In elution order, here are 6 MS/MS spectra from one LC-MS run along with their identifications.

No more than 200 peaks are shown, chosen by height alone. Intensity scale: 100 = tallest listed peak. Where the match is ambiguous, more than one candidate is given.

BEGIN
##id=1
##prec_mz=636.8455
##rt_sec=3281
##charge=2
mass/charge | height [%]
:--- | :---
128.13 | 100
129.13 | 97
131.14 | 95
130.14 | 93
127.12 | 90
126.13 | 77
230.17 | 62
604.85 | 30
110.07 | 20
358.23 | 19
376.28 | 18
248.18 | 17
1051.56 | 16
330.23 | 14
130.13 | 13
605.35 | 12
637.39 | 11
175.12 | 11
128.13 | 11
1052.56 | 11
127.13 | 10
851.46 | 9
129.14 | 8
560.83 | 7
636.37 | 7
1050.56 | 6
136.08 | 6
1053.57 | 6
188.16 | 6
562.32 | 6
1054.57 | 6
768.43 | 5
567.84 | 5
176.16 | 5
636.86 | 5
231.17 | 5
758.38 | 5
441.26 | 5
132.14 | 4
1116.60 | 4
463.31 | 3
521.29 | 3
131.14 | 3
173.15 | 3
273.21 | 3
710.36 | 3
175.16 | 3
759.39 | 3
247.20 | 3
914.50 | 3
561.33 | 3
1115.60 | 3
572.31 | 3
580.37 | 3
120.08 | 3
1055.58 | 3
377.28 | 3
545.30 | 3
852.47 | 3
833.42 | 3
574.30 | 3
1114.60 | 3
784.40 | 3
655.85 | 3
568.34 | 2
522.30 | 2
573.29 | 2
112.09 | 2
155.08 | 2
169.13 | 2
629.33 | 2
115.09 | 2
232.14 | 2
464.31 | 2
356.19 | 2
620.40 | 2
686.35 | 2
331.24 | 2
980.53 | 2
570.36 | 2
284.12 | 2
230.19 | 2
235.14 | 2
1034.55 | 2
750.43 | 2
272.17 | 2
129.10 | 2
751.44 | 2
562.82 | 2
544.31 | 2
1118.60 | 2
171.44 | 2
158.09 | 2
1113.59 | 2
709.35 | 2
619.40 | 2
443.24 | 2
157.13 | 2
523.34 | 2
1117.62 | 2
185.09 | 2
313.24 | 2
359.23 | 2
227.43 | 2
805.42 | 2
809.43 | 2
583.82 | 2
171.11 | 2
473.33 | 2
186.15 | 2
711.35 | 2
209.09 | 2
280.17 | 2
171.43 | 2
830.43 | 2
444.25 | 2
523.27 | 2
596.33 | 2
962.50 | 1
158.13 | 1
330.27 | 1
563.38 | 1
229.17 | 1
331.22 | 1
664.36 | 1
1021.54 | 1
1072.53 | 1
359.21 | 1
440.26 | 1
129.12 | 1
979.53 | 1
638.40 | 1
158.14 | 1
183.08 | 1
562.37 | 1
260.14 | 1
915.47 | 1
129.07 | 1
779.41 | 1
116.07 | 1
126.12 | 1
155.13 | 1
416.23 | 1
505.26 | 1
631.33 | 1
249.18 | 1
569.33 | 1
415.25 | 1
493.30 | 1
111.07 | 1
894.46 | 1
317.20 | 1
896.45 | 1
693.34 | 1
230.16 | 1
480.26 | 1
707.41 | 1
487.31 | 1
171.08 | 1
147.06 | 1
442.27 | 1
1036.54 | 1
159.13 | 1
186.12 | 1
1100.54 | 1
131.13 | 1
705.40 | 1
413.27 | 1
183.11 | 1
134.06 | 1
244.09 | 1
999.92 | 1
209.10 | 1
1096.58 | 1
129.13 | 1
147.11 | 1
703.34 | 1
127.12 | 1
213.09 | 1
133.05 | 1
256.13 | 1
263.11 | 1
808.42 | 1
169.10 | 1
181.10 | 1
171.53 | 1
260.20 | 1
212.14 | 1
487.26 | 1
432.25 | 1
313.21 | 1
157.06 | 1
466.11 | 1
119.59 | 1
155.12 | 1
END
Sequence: [TMT6plex]-QM[Oxidation]MGGFK[TMT6plex]
Certainty: strong
Alternative assignments: none found
Elemental formula: C50[13C]8H95N11[15N]2O14S2
Error: -0.6 ppm
Explained intensity: 68%
Marked peaks:
ion	m/z
y1	376.28
y2	523.34
y3	580.37
y5	768.43
y6	915.47
b1	358.23
b2	505.26
y6-CH4SO	851.46
b2-CH4SO	441.26
b3-CH4SO	572.31
b4-CH4SO	629.33
b5-CH4SO	686.35
b6-CH4SO	833.42
a1	330.23
precursor-CH4SO^2	604.85
immonium F	120.08
cleaved tag	230.17
reporter	126.12
reporter	126.13
reporter	127.12
reporter	127.12
reporter	127.13
reporter	128.13
reporter	128.13
reporter	129.13
reporter	129.13
reporter	129.14
reporter	130.13
reporter	130.14
reporter	131.13
reporter	131.14
reporter	131.14
reporter iso1	132.14
cleaved tag iso1	231.17
a1 iso1	331.24
b1 iso1	359.23
y1 iso1	377.28
b2-CH4SO iso1	442.27
precursor-CH4SO^2 iso1	605.35
y6-CH4SO iso1	852.47

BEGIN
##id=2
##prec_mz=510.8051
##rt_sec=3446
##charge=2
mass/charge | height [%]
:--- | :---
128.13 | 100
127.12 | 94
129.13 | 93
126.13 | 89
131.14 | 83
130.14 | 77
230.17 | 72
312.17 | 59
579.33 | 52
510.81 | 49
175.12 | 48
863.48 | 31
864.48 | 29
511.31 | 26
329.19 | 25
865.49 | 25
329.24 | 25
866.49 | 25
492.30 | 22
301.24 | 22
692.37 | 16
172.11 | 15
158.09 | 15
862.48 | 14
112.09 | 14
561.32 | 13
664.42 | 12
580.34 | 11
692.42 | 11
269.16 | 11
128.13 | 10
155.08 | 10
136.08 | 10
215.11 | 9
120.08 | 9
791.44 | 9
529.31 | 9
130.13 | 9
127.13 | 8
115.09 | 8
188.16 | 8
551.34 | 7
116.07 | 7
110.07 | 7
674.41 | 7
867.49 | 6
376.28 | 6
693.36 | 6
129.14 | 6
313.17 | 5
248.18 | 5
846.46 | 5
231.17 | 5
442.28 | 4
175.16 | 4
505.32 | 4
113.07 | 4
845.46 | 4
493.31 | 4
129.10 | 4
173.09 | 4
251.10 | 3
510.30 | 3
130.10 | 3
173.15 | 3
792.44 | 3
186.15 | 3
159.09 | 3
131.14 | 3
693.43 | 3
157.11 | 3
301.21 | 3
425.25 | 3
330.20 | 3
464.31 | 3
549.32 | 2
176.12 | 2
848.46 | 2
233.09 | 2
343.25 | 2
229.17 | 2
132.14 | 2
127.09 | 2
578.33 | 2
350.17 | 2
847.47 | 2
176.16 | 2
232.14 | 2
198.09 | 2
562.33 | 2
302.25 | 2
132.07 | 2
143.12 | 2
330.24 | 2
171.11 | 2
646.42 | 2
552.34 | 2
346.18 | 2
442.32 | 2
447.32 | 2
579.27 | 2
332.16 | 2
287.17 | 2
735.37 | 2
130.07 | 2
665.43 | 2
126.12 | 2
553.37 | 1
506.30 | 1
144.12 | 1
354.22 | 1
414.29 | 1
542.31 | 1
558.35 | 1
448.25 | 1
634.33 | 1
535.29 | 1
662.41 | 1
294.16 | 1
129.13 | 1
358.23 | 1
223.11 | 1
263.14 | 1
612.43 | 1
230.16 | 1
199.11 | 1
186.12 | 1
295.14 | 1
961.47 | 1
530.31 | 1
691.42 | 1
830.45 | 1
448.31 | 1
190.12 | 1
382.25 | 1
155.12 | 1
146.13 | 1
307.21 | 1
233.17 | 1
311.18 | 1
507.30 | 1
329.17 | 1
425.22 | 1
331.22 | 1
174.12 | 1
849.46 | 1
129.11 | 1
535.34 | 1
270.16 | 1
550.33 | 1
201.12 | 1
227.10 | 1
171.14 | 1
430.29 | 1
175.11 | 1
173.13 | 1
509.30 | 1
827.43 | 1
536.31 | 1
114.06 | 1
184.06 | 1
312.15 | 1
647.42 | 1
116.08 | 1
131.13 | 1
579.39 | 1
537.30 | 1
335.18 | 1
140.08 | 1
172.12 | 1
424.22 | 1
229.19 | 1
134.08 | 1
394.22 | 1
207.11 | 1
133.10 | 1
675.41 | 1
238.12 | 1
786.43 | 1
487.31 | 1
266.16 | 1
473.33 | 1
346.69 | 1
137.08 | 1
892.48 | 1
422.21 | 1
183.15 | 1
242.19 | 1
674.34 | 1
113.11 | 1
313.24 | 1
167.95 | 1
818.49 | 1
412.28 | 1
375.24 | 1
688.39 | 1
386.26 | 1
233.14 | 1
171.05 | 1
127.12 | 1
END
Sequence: [TMT6plex]-VYSLPGR
Certainty: very strong
Alternative assignments: none found
Elemental formula: C44[13C]4H78N11[15N]O12
Error: -1.0 ppm
Explained intensity: 75%
Marked peaks:
ion	m/z
y1	175.12
y2	232.14
y3	329.19
y4	442.28
y5	529.31
y6	692.37
y6^2	346.69
b1	329.24
b2	492.30
b3	579.33
b4	692.42
y1-H2O	157.11
y1-NH3	158.09
y2-NH3	215.11
y3-H2O	311.18
y3-NH3	312.17
y4-NH3	425.25
b3-H2O	561.32
b4-H2O	674.41
a1	301.24
a2	464.31
a3	551.34
a4	664.42
precursor^2	510.81
int(PG-CO)	127.09
int(PG)	155.08
int(SL-CO)	173.13
int(SL)	201.12
int(YS-CO)	223.11
int(YS-H2O)	233.09
int(YS)	251.10
immonium R-NH3	112.09
immonium R	129.11
immonium Y	136.08
cleaved tag	230.17
reporter	126.12
reporter	126.13
reporter	127.12
reporter	127.12
reporter	127.13
reporter	128.13
reporter	128.13
reporter	129.13
reporter	129.13
reporter	129.14
reporter	130.13
reporter	130.14
reporter	131.13
reporter	131.14
reporter	131.14
reporter iso1	132.14
immonium Y iso1	137.08
y1 iso1	176.12
cleaved tag iso1	231.17
y2 iso1	233.14
a1 iso1	302.25
y3-NH3 iso1	313.17
y3 iso1	330.20
b1 iso1	330.24
b2 iso1	493.31
precursor^2 iso1	511.31
y5 iso1	530.31
a3 iso1	552.34
b3-H2O iso1	562.33
b3 iso1	580.34
a4 iso1	665.43
b4-H2O iso1	675.41
b4 iso1	693.43

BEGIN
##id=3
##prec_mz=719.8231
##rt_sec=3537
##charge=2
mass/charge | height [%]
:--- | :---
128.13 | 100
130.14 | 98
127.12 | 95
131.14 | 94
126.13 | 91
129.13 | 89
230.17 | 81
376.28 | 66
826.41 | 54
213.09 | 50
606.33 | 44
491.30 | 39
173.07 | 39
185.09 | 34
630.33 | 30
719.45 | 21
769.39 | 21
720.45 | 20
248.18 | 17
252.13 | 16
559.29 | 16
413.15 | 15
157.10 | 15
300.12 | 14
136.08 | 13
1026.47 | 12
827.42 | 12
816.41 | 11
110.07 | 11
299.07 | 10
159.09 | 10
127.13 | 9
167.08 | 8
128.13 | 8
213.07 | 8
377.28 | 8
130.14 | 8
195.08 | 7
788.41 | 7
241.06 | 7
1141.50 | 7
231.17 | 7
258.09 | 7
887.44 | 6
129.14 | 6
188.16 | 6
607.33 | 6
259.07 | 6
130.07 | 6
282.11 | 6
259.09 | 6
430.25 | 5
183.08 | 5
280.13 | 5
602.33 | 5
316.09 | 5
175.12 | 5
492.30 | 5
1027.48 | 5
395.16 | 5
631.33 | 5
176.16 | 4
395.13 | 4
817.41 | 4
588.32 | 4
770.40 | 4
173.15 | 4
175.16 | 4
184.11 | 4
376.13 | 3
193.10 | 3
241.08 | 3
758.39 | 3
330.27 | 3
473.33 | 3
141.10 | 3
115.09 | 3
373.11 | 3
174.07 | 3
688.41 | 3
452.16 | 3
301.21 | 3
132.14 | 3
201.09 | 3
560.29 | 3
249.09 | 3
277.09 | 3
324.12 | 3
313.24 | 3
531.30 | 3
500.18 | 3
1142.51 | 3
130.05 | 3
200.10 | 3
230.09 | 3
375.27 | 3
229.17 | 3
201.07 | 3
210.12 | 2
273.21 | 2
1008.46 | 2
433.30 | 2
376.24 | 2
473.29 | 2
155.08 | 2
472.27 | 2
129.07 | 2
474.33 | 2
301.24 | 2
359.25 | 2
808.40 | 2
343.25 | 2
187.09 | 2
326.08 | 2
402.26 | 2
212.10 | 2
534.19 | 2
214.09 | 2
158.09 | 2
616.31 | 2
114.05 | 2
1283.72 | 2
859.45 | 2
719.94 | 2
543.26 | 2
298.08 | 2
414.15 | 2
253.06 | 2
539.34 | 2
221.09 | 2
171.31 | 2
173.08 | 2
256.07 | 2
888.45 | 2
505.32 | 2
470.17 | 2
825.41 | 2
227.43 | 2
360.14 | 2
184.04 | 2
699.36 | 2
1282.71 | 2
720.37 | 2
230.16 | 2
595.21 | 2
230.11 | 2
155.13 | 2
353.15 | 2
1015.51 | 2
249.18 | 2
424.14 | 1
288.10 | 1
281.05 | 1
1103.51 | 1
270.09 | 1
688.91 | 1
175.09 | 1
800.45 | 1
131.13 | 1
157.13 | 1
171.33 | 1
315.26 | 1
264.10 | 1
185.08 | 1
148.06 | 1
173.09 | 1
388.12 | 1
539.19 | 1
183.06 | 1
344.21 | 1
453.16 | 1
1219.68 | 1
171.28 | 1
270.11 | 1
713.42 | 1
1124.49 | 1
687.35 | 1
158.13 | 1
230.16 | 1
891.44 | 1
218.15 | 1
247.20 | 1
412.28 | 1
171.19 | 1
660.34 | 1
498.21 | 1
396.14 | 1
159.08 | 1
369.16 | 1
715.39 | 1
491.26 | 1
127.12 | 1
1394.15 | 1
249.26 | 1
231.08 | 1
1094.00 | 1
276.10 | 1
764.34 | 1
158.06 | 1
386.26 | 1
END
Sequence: [TMT6plex]-AEEAWAQM[Oxidation]EE
Certainty: strong
Alternative assignments: none found
Elemental formula: C58[13C]4H92N13[15N]O23S
Error: +2.2 ppm
Explained intensity: 48%
Marked peaks:
ion	m/z
y1	148.06
y3	424.14
b1	301.21
b2	430.25
b3	559.29
b4	630.33
b5	816.41
b6	887.44
b7	1015.51
y1-H2O	130.05
y2-H2O	259.09
y3-CH4SO	360.14
y4-H2O	534.19
a1	273.21
a2	402.26
a3	531.30
a4	602.33
a5	788.41
a6	859.45
immonium W	159.09
cleaved tag	230.17
reporter	126.13
reporter	127.12
reporter	127.12
reporter	127.13
reporter	128.13
reporter	128.13
reporter	129.13
reporter	129.14
reporter	130.14
reporter	130.14
reporter	131.14
reporter iso1	132.14
cleaved tag iso1	231.17
b3 iso1	560.29
b4 iso1	631.33
b5 iso1	817.41

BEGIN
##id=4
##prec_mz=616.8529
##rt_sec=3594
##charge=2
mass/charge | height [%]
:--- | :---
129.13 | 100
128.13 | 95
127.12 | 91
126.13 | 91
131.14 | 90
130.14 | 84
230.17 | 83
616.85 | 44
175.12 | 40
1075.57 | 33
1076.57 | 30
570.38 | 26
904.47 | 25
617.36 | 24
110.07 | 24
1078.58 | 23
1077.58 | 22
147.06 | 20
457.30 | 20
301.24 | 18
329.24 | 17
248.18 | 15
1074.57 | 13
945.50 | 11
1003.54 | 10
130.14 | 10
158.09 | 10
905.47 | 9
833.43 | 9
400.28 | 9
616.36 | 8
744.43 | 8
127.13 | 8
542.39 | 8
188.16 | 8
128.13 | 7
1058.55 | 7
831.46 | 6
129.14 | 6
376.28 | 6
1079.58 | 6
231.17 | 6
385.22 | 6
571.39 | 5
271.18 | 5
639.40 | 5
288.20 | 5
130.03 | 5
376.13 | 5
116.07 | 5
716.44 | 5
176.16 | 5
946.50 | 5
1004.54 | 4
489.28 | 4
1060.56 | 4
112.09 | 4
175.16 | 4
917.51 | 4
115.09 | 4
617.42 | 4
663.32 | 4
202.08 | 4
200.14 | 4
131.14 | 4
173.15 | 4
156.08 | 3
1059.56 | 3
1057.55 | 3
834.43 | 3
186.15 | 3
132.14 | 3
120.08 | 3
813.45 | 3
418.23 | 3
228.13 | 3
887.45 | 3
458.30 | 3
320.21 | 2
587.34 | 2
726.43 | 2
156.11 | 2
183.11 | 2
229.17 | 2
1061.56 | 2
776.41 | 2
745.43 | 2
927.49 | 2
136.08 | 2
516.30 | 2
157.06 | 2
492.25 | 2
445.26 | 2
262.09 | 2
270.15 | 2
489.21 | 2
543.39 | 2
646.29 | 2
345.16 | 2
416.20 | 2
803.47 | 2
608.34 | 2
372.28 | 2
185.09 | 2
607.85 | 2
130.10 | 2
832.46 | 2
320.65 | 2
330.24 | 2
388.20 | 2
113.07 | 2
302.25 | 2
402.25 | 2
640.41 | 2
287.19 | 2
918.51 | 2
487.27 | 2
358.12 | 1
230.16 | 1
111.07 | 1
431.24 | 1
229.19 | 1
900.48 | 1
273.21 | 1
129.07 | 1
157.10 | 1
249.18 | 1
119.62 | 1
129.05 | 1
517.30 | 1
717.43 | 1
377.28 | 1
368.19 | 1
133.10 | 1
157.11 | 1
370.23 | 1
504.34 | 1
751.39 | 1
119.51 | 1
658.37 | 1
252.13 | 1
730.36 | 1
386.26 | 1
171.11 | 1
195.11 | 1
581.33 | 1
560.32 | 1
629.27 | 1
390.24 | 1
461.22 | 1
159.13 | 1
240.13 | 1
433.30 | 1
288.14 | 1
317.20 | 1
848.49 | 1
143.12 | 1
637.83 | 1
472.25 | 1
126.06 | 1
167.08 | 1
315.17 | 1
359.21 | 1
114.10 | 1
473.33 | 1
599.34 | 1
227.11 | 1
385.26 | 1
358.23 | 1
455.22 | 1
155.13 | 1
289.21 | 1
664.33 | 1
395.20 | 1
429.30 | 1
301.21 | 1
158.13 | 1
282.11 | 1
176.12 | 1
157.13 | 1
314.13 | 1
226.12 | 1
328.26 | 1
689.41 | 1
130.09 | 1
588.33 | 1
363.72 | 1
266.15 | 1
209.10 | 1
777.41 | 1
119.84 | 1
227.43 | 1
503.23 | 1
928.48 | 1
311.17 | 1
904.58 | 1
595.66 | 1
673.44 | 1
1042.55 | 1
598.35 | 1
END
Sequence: [+229.1629]-VAGLC[+71.0371]SNIR
Certainty: strong
Alternative assignments: none found
Marked peaks:
ion	m/z
y1	175.12
y2	288.20
y3	402.25
y4	489.28
y5	663.32
y6	776.41
y7	833.43
y8	904.47
b1	329.24
b2	400.28
b3	457.30
b4	570.38
b5	744.43
b6	831.46
b7	945.50
y1-H2O	157.11
y1-NH3	158.09
y2-NH3	271.18
y3-NH3	385.22
y4-NH3	472.25
y5-NH3	646.29
y8-NH3	887.45
b6-H2O	813.45
b7-H2O	927.49
b7-NH3	928.48
a1	301.24
a2	372.28
a3	429.30
a4	542.39
a5	716.44
a6	803.47
a7	917.51
precursor-H2O^2	607.85
precursor-NH3^2	608.34
precursor^2	616.85
int(SNI)	315.17
int(GLC[+71.0371])	345.16
int(C[+71.0371]SN-H2O)	358.12
int(C[+71.0371]SN)	376.13
int(AGLC[+71.0371])	416.20
int(LC[+71.0371]SN)	489.21
immonium R-NH3	112.09
cleaved tag	230.17
reporter	126.13
reporter	127.12
reporter	127.13
reporter	128.13
reporter	128.13
reporter	129.13
reporter	129.14
reporter	130.14
reporter	130.14
reporter	131.14
reporter	131.14
reporter iso1	132.14
y1 iso1	176.12
cleaved tag iso1	231.17
y2 iso1	289.21
a1 iso1	302.25
b1 iso1	330.24
b3 iso1	458.30
a4 iso1	543.39
b4 iso1	571.39
precursor^2 iso1	617.36
y5 iso1	664.33
a5 iso1	717.43
b5 iso1	745.43
y6 iso1	777.41
b6 iso1	832.46
y7 iso1	834.43
y8 iso1	905.47
a7 iso1	918.51
b7 iso1	946.50

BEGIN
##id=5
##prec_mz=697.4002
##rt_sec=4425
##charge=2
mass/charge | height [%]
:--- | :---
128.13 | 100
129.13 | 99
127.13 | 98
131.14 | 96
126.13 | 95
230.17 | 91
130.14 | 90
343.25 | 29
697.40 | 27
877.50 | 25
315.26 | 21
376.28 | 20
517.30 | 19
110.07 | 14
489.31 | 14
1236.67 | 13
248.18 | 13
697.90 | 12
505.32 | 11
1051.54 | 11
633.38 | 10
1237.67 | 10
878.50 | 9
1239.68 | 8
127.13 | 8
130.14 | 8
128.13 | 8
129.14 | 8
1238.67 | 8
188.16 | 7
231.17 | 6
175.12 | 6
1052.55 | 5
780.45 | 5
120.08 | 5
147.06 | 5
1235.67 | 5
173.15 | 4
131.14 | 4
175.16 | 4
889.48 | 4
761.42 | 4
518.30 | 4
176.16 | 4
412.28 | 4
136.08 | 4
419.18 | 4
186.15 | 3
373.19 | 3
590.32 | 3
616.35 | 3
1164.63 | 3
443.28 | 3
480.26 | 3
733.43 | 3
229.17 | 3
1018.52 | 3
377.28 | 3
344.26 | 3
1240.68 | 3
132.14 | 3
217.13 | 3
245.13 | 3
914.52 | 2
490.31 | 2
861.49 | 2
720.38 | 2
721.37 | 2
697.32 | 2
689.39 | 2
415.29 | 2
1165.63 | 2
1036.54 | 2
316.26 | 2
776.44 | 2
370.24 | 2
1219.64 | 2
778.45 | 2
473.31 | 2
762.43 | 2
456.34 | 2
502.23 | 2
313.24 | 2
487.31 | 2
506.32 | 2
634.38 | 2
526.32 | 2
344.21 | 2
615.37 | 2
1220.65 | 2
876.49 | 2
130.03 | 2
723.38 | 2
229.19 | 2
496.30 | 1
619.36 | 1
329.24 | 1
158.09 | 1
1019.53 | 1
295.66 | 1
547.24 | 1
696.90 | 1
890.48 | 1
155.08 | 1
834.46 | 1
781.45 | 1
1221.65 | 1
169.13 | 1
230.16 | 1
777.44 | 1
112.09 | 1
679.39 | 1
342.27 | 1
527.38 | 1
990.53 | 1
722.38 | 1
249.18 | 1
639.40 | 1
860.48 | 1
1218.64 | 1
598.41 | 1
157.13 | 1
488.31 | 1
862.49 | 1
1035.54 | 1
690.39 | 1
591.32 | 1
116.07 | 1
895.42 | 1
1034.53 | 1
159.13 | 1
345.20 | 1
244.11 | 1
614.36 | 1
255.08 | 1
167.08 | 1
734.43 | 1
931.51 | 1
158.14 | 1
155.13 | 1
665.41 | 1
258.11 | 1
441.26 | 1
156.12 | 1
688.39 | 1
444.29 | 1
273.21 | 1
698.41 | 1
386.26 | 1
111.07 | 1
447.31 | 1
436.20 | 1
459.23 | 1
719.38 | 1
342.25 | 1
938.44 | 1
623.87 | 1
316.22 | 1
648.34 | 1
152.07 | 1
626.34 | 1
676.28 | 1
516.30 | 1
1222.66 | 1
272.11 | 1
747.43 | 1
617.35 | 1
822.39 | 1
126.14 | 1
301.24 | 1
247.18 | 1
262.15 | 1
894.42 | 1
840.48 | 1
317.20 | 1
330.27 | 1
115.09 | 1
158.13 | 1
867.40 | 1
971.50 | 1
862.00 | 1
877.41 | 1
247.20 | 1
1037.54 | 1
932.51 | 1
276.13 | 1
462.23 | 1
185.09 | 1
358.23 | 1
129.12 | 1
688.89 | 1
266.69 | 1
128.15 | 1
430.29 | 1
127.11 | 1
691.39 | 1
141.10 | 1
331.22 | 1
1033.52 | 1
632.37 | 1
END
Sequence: [+229.1629]-LC[+71.0371]PFQEK[+229.1629]
Certainty: strong
Alternative assignments: none found
Marked peaks:
ion	m/z
y1	376.28
y2	505.32
y3	633.38
y4	780.45
y5	877.50
y6	1051.54
b1	343.25
b2	517.30
b3	614.36
b4	761.42
b5	889.48
b6	1018.52
y2-H2O	487.31
y3-H2O	615.37
y3-NH3	616.35
y5-NH3	860.48
y6-NH3	1034.53
a1	315.26
a2	489.31
a4	733.43
a5	861.49
a6	990.53
precursor-H2O^2	688.39
precursor-NH3^2	688.89
precursor^2	697.40
int(PF-CO)	217.13
int(C[+71.0371]P-CO)	244.11
int(PF)	245.13
int(QE)	258.11
int(C[+71.0371]P)	272.11
int(FQ)	276.13
int(PFQ)	373.19
int(C[+71.0371]PF)	419.18
int(PFQE)	502.23
int(C[+71.0371]PFQ)	547.24
immonium F	120.08
cleaved tag	230.17
reporter	126.13
reporter	127.13
reporter	127.13
reporter	128.13
reporter	128.13
reporter	129.13
reporter	129.14
reporter	130.14
reporter	130.14
reporter	131.14
reporter	131.14
reporter iso1	132.14
cleaved tag iso1	231.17
a1 iso1	316.26
b1 iso1	344.26
y1 iso1	377.28
a2 iso1	490.31
y2 iso1	506.32
b2 iso1	518.30
y3-NH3 iso1	617.35
y3 iso1	634.38
precursor^2 iso1	697.90
precursor^2 iso2	698.41
a4 iso1	734.43
b4 iso1	762.43
y4 iso1	781.45
a5 iso1	862.49
y5 iso1	878.50
b5 iso1	890.48
b6 iso1	1019.53
y6 iso1	1052.55

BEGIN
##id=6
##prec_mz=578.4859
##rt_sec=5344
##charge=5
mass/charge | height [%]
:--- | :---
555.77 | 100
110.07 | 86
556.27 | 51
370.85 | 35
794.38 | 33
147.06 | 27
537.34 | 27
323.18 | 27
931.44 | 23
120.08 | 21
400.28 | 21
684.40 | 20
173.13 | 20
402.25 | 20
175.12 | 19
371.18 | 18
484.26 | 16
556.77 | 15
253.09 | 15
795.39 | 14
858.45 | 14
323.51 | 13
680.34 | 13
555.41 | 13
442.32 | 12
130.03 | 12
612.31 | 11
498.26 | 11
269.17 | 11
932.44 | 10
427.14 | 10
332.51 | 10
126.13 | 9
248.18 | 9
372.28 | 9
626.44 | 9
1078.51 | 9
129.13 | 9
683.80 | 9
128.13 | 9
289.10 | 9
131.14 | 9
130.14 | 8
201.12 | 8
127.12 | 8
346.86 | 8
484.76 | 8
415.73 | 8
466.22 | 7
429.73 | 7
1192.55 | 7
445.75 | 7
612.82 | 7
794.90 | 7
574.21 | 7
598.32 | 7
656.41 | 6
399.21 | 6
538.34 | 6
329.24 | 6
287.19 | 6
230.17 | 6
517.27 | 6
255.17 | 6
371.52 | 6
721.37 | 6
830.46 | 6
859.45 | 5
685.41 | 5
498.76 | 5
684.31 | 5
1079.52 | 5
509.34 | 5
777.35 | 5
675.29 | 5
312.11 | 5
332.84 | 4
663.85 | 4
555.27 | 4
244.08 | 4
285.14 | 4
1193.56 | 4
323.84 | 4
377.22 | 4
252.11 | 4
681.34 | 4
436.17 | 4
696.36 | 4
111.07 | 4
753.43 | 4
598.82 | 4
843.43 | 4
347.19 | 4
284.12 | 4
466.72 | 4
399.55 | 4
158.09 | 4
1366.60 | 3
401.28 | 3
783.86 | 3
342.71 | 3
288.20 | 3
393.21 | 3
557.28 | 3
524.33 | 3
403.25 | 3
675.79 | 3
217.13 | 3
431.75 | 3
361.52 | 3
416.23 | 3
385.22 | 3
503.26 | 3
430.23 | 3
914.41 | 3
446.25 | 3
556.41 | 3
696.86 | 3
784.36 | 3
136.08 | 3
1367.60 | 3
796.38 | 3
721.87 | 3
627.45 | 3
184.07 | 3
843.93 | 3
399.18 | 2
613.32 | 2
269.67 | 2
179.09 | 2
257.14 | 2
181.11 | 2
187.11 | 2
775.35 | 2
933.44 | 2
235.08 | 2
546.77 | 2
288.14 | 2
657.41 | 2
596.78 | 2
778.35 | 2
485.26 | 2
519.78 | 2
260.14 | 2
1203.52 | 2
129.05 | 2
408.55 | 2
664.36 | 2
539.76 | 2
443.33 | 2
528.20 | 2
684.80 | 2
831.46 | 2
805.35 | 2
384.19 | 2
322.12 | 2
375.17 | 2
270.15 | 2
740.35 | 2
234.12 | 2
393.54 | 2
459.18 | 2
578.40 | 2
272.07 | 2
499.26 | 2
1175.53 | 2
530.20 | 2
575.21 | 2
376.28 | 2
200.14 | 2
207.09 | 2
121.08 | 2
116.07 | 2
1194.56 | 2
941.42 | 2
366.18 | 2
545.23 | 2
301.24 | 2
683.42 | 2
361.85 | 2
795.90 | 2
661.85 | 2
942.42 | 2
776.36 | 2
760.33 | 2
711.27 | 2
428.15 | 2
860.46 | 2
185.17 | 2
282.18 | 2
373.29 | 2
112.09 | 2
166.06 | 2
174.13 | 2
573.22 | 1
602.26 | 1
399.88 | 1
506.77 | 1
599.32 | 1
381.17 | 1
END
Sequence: [+229.1629]-GIHFC[+71.0371]HDLVSLC[+71.0371]NFHNYDNLR
Certainty: strong
Alternative assignments: none found
Marked peaks:
ion	m/z
y1	175.12
y2	288.20
y3	402.25
y4	517.27
y5	680.34
y6	794.38
y7	931.44
y7^2	466.22
y8	1078.51
y8^2	539.76
y9	1192.55
y9^2	596.78
y10	1366.60
y10^2	683.80
y11^2	740.35
y12^2	783.86
b1	287.19
b2	400.28
b3	537.34
b3^2	269.17
b4	684.40
b4^2	342.71
b5	858.45
b5^2	429.73
b6^2	498.26
b6^3	332.51
b7^2	555.77
b7^3	370.85
b8^2	612.31
b8^3	408.55
b9^2	661.85
y1-NH3	158.09
y3-NH3	385.22
y4-H2O	499.26
y6-H2O	776.36
y6-NH3	777.35
y7-NH3	914.41
y9-NH3	1175.53
y10-NH3^2	675.29
y12-NH3^2	775.35
b7-H2O^2	546.77
b10-H2O^2	696.36
a2	372.28
a3	509.34
a4	656.41
a5	830.46
int(SL-CO)	173.13
int(VS)	187.11
int(SL)	201.12
int(HN)	252.11
int(HD)	253.09
int(HF-CO)	257.14
int(LC[+71.0371]-CO)	260.14
int(C[+71.0371]H-CO)	284.12
int(HF)	285.14
int(LC[+71.0371])	288.14
int(C[+71.0371]N)	289.10
int(C[+71.0371]H)	312.11
int(HDL)	366.18
int(SLC[+71.0371])	375.17
int(NFH)	399.18
int(C[+71.0371]HD)	427.14
int(C[+71.0371]NF)	436.17
int(HFC[+71.0371])	459.18
int(HNYD)	530.20
int(C[+71.0371]NFH)	573.22
int(FC[+71.0371]HD)	574.21
immonium H	110.07
immonium R-NH3	112.09
immonium F	120.08
immonium Y	136.08
cleaved tag	230.17
reporter	126.13
reporter	127.12
reporter	128.13
reporter	129.13
reporter	130.14
reporter	131.14
immonium H iso1	111.07
immonium F iso1	121.08
int(SL-CO) iso1	174.13
b3^2 iso1	269.67
b6^3 iso1	332.84
b7^3 iso1	371.18
b7^3 iso2	371.52
a2 iso1	373.29
b2 iso1	401.28
y3 iso1	403.25
int(C[+71.0371]HD) iso1	428.15
b5^2 iso1	430.23
y7^2 iso1	466.72
b6^2 iso1	498.76
b3 iso1	538.34
b7^2 iso1	556.27
b7^2 iso2	556.77
b7^2 iso3	557.28
int(FC[+71.0371]HD) iso1	575.21
b8^2 iso1	612.82
b8^2 iso2	613.32
a4 iso1	657.41
y10-NH3^2 iso1	675.79
y5 iso1	681.34
y10^2 iso1	684.31
y10^2 iso2	684.80
b4 iso1	685.41
b10-H2O^2 iso1	696.86
y6-NH3 iso1	778.35
y12^2 iso1	784.36
y6 iso1	795.39
y6 iso2	796.38
a5 iso1	831.46
b5 iso1	859.45
b5 iso2	860.46
y7 iso1	932.44
y7 iso2	933.44
y8 iso1	1079.52
y9 iso1	1193.56
y9 iso2	1194.56
y10 iso1	1367.60

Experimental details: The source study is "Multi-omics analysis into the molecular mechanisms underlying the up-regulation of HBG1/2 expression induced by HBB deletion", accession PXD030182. The sample was obtained from Homo sapiens. Sample details: strain: HUDEP2; material: cells; mixed conditions: wild type and HBB knockout. Protein cleavage by trypsin. Acquisition details: instrument LTQ Orbitrap, fragmentation HCD.